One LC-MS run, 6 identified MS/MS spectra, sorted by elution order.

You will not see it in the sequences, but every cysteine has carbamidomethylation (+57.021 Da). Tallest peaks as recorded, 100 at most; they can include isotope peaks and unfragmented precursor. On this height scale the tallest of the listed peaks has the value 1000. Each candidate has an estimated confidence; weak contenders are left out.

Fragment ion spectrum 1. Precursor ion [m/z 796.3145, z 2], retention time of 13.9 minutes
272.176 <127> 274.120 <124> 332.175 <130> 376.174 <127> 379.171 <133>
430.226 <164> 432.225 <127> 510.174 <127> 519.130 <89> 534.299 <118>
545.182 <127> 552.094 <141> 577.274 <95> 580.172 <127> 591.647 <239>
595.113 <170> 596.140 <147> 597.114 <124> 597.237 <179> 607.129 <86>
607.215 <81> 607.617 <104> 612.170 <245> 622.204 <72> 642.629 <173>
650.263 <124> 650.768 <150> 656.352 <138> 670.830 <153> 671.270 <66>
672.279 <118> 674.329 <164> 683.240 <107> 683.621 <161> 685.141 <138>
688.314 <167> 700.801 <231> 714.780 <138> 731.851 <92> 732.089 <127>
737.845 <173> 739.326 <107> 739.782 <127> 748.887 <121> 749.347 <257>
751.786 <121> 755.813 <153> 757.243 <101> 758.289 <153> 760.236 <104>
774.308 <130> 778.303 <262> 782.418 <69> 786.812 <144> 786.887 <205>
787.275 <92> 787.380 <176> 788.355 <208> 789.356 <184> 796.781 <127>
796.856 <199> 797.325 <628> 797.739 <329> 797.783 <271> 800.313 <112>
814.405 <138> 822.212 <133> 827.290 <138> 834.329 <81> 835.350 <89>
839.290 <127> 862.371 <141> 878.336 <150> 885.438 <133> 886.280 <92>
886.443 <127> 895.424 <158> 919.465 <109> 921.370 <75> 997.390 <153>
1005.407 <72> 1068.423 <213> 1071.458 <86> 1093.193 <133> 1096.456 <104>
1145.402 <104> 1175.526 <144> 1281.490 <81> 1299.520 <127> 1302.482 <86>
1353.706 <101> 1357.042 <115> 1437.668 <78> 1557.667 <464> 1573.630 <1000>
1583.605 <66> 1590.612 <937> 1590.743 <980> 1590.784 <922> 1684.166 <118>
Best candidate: YESGSAYYHEDDR
P(correct): 90%
Monoisotopic mass: 1590.6223 Da | Precursor error: -4.9 ppm | Bond coverage: 7 of 12 | Order not fixed by the main ion series: S3-S5, H9-D11, D12-R13
Fragment matches:
* 650.26 = y11²⁺
* 650.77 = y11²⁺ M+1
* 671.27 = y5
* 714.78 = y12²⁺
* 758.29 = b7
* 834.33 = y6
* 921.37 = b8
* 997.39 = y7
* 1068.42 = y8
* 1281.49 = y11-H2O
* 1299.52 = y11
* 1302.48 = b11

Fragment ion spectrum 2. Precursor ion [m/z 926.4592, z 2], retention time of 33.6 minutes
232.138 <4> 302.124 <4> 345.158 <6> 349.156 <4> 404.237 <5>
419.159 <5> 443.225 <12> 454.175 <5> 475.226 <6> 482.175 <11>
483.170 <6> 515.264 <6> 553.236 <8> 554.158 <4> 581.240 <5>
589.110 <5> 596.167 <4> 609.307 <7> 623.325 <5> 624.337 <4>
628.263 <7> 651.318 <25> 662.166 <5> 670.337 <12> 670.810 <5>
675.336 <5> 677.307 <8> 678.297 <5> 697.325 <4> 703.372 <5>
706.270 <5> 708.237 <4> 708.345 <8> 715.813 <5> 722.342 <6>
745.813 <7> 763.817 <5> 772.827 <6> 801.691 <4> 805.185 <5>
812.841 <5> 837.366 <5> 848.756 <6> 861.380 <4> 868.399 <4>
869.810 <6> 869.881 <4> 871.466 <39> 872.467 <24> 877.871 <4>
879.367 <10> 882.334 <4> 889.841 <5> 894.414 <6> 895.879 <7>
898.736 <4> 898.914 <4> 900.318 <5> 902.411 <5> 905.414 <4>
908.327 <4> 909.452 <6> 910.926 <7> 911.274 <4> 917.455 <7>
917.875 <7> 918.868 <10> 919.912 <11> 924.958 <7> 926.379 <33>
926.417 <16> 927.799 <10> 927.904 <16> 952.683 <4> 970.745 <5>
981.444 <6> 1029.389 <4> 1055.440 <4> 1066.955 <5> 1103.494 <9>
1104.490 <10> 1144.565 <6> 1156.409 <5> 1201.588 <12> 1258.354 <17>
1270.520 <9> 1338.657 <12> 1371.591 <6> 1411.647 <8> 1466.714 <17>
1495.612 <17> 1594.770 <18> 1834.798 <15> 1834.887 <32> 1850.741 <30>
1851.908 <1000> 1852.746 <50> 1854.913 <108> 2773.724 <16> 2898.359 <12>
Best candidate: GSIQQHGCLPVTVNEGR
P(correct): 90%
Monoisotopic mass: 1850.9057 Da | Precursor error: -1.0 ppm | Bond coverage: 9 of 16 | Order not fixed by the main ion series: G1-I3, C8-L9, P10-V11, T12-V13, N14-E15, G16-R17
Fragment matches:
* 232.14 = y2
* 475.23 = y4
* 623.33 = a6
* 651.32 = b6
* 675.34 = y6
* 708.35 = b7
* 871.47 = y8
* 872.47 = y8 M+1
* 917.46 = precursor-H2O²⁺
* 981.44 = b9
* 1144.57 = y10
* 1201.59 = y11
* 1338.66 = y12
* 1466.71 = y13
* 1594.77 = y14
* 1851.91 = precursor

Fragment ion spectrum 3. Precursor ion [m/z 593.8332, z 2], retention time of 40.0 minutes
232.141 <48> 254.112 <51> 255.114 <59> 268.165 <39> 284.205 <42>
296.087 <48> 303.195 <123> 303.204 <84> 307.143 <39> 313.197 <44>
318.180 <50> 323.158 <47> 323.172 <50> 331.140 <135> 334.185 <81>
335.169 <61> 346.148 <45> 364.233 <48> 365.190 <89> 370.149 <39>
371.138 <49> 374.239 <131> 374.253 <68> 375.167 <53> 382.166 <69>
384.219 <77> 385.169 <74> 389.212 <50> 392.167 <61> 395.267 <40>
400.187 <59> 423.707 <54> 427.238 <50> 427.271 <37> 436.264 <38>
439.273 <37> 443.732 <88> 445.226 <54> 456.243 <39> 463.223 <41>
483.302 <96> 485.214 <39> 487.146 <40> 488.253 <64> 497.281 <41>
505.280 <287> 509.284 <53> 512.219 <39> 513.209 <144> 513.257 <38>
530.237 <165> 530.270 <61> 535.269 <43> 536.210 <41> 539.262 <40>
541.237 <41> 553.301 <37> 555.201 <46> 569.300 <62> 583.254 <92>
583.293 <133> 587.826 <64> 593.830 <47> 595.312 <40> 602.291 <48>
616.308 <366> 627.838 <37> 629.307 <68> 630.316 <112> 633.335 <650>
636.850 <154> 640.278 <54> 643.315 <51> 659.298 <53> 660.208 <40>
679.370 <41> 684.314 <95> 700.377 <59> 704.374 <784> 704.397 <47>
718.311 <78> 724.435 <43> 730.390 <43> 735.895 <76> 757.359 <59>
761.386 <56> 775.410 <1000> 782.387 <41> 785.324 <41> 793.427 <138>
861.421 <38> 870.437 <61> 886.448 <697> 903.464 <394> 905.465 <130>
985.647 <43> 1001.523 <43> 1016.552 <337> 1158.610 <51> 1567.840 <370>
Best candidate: AVLQAAQMAGVK
P(correct): 99%
Monoisotopic mass: 1185.6540 Da | Precursor error: -1.8 ppm | Bond coverage: 8 of 11 | Order not fixed by the main ion series: A1-V2, G10-K12
Fragment matches:
* 303.20 = y3
* 331.14 = internal AQM
* 374.24 = y4
* 488.25 = y5-NH3
* 505.28 = y5
* 593.83 = precursor²⁺
* 616.31 = y6-NH3
* 633.34 = y6
* 704.37 = y7
* 775.41 = y8
* 886.45 = y9-NH3
* 903.46 = y9
* 1016.55 = y10

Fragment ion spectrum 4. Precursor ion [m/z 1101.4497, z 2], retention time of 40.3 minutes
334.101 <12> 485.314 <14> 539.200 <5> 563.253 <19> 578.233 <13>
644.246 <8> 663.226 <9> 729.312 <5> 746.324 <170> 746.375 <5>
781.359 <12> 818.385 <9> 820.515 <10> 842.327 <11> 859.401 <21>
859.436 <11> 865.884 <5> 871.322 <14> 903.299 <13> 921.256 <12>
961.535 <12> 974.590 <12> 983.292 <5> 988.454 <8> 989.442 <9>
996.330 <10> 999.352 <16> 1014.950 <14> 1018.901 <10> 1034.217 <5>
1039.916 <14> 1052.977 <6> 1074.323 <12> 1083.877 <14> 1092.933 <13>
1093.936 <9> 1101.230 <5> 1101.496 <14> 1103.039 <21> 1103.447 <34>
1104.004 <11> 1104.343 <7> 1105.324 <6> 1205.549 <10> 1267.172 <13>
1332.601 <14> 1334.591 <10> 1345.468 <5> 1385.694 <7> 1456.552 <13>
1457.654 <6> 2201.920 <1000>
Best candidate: ICGDCTYENTEIPAECNR
P(correct): 90%
Monoisotopic mass: 2200.8824 Da | Precursor error: +1.1 ppm | Bond coverage: 6 of 17 | Order not fixed by the main ion series: I1-Y7, N9-T10, P13-A14, E15-R18
Fragment matches:
* 578.23 = y4
* 746.32 = y6
* 859.40 = y7
* 988.45 = y8
* 999.35 = b8
* 1092.93 = precursor-NH3²⁺
* 1332.60 = y11
* 1456.55 = b12

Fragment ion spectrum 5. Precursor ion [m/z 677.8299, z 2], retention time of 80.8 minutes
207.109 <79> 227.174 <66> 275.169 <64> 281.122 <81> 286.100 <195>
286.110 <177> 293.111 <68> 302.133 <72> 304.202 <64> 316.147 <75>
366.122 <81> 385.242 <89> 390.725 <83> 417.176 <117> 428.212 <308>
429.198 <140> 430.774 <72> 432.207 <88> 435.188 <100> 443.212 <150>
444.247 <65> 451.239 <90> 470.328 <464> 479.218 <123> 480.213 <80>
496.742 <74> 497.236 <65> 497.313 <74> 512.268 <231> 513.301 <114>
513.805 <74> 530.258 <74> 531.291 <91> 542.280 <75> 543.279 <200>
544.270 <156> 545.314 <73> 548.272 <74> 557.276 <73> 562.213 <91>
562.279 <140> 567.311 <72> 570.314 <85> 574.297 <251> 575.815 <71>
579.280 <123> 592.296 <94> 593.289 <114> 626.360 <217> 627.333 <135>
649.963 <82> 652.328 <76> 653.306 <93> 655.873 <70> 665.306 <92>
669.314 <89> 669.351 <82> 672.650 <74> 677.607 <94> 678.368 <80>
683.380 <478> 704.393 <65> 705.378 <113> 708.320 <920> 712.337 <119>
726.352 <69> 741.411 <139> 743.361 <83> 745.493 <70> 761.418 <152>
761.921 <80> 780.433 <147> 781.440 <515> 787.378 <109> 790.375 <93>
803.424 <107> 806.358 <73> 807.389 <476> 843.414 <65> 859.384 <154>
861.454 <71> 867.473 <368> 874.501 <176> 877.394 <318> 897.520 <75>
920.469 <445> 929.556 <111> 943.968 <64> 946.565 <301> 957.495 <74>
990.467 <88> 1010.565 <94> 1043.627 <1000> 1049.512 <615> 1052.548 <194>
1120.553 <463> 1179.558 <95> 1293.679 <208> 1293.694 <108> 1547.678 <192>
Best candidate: SFAELVEEAMTK
P(correct): 99%
Monoisotopic mass: 1353.6486 Da | Precursor error: -2.5 ppm | Bond coverage: 6 of 11 | Order not fixed by the main ion series: S1-F2, E8-K12
Fragment matches:
* 207.11 = a2
* 417.18 = b4-H2O
* 429.20 = internal VEEA
* 435.19 = b4
* 530.26 = b5-H2O
* 548.27 = b5
* 579.28 = y5
* 669.31 = precursor-NH3²⁺
* 708.32 = y6
* 790.38 = y7-NH3
* 807.39 = y7
* 920.47 = y8
* 1049.51 = y9
* 1120.55 = y10
Likely co-fragmented peptide: SIIDQALQLANSPSAHALGK (3+), giving y7 683.38, b7 741.41, y8 780.43, y11 1052.55, y13 1293.69

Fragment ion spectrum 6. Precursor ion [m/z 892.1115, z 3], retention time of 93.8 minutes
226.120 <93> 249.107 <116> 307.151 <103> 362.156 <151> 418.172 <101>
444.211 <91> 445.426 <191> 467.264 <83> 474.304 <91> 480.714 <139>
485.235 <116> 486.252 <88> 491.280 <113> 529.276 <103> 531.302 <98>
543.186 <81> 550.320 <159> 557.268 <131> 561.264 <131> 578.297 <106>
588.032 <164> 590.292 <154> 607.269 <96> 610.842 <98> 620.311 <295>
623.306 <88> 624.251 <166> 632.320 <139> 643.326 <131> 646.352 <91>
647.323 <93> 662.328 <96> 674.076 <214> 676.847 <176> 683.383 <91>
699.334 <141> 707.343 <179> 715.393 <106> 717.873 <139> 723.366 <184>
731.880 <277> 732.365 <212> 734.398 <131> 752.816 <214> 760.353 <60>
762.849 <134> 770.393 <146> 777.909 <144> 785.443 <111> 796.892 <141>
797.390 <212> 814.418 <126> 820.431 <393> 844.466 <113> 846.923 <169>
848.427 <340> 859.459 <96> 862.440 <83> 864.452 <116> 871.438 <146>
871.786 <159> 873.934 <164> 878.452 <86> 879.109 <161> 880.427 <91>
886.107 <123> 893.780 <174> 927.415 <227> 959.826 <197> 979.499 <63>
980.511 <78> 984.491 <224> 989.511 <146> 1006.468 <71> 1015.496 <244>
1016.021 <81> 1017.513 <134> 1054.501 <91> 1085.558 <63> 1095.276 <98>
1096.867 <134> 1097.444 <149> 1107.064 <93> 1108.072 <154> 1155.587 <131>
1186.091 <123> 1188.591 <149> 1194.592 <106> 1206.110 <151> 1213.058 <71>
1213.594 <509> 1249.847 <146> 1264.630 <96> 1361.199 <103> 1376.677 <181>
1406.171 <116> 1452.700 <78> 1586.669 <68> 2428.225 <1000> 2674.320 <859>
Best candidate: M(ox)VGGTLAPHVPWQAMVYLSENVMK
P(correct): 90%
Monoisotopic mass: 2673.3117 Da | Precursor error: +0.4 ppm | Bond coverage: 11 of 23 | Order not fixed by the main ion series: M1-V2, G4-T5, L6-H9, P11-A14, V16-Y17, E20-M23
Fragment matches:
* 444.21 = internal LSEN
* 557.27 = b6-H2O
* 620.31 = y5
* 707.34 = y6
* 796.89 = b15²⁺
* 797.39 = b15²⁺ M+1
* 820.43 = y7
* 848.43 = y14²⁺
* 862.44 = b9-H2O
* 880.43 = b9
* 886.11 = precursor-H2O³⁺
* 979.50 = b10
* 984.49 = b18²⁺
* 1107.06 = y19²⁺
* 1186.09 = y21²⁺
* 1206.11 = y22-NH3²⁺
* 1213.59 = y10
* 1264.63 = b23²⁺
* 2428.23 = y22
* 2674.32 = precursor

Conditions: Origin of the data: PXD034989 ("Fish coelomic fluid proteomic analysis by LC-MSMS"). The proteins underwent trypsin digestion. Acquired on timsTOF Pro.